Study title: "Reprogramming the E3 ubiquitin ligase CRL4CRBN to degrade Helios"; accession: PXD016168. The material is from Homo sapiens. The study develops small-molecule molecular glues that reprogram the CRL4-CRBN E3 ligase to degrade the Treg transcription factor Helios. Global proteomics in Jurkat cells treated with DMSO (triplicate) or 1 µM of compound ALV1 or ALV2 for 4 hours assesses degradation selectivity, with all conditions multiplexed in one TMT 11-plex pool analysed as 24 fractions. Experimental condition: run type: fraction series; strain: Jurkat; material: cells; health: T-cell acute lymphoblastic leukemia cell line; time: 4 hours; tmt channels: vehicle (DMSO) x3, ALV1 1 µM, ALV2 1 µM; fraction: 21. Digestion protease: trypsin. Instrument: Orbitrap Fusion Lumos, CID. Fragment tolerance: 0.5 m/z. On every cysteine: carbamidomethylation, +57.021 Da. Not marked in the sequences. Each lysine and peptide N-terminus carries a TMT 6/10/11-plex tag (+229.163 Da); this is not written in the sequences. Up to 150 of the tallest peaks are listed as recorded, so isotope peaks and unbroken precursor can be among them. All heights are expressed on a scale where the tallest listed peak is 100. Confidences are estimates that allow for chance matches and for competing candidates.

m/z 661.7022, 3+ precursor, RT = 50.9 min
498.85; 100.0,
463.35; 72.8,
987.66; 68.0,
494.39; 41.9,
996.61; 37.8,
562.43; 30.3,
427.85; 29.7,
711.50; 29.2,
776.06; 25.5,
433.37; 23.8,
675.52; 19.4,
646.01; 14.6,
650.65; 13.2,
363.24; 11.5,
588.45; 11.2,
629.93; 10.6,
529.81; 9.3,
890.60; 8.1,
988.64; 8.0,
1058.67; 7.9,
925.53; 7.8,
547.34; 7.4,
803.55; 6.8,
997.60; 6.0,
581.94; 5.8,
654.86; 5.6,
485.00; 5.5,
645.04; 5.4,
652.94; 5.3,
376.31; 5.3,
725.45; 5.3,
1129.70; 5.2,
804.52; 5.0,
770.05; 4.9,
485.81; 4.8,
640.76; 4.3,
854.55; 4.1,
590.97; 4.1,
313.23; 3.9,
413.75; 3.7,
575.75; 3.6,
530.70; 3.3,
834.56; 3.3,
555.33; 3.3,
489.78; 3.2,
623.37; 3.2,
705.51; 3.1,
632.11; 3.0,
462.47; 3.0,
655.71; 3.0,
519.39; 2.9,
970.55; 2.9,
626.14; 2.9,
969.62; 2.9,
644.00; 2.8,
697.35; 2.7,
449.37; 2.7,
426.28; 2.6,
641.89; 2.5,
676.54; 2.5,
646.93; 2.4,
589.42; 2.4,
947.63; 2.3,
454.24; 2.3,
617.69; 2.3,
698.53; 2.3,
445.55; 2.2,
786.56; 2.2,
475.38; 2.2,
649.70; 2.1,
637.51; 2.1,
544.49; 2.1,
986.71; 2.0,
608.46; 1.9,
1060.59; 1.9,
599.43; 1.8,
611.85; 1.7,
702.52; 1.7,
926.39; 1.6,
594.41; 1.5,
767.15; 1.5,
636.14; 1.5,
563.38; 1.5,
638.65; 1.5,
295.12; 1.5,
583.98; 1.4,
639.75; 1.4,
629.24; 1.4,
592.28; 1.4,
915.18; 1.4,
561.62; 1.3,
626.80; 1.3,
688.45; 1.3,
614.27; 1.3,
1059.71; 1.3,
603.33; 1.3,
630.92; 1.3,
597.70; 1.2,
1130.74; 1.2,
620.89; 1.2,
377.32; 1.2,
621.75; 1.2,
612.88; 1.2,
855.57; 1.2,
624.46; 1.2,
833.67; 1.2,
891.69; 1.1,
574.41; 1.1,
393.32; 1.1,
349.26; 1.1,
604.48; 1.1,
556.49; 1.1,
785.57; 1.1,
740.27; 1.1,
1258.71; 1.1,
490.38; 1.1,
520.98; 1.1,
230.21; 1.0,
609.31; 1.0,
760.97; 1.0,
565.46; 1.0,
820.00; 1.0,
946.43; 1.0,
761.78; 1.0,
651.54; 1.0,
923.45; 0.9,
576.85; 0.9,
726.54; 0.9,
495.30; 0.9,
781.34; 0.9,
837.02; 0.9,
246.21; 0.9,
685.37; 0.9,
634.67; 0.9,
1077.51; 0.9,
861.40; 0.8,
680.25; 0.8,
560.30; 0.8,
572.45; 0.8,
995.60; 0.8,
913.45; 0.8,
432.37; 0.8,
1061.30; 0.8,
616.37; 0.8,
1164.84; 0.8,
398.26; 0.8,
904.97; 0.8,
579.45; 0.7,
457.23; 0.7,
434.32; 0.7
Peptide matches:
1. SSALHEAAPSQLEGK	very strong
Mass error: +0.5 ppm
Bonds covered: 11 of 14
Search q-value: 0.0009
Protein's organism: Homo sapiens
Observed mass: 1982.085 Da
Termini: one end was not made by the enzyme
Stretches of unproven order: S1-A3, G14-K15
Peak assignments: 363.24: b5^2+, 427.85: b6^2+, 433.37: y2, 434.32: y2 13C, 463.35: b7^2+, 475.38: b3, 494.39: y7^2+, 498.85: b8^2+, 529.81: y8^2+, 544.49: y3-18, 547.34: b9^2+, 562.43: y3, 563.38: y3 13C, 588.45: b4, 589.42: b4 13C, 590.97: b10^2+, 629.93: y10^2+, 646.01: b11-18^2+, 675.52: y4, 676.54: y4 13C, 711.50: b12^2+, 725.45: b5, 726.54: b5 13C, 776.06: b13^2+, 786.56: y5-17, 803.55: y5, 854.55: b6, 855.57: b6 13C, 890.60: y6, 891.69: y6 13C, 925.53: b7, 926.39: b7 13C, 969.62: y7-18, 987.66: y7, 988.64: y7 13C, 996.61: b8, 997.60: b8 13C, 1058.67: y8, 1059.71: y8 13C, 1129.70: y9, 1130.74: y9 13C